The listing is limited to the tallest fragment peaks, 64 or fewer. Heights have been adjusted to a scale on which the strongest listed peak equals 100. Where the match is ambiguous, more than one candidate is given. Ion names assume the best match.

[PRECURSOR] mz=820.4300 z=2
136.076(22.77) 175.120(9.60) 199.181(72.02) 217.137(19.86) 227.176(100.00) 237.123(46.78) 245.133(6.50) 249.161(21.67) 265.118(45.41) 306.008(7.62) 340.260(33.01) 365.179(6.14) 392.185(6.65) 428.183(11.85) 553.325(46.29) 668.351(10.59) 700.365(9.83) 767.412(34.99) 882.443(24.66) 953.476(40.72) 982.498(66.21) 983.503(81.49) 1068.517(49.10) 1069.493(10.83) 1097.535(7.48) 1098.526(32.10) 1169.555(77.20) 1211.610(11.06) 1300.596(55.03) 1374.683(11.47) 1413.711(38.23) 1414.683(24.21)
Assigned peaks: 175.120 (y1) | 553.325 (y5) | 668.351 (y6) | 767.412 (y7) | 882.443 (y8) | 953.476 (y9) | 1068.517 (y10) | 1169.555 (y11) | 1300.596 (y12) | 227.176 (b2) | 340.260 (b3) | 199.181 (a2) | 217.137 (int. IM-CO) | 245.133 (int. IM)
Possible peptides:
- IIIMTDADVDGAHIR - 99%
Modified residues: none | Molecular formula: C70H118N20O23S | Intensity explained: 56% | Backbone bonds with an ion: 10 of 14 | Observed mass: 1638.845 Da

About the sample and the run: Species: Brucella abortus. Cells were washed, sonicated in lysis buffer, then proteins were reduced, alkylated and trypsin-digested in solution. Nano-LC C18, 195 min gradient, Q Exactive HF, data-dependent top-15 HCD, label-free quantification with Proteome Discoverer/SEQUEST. The sample: strain: 104-M; material: cells. enzyme=trypsin.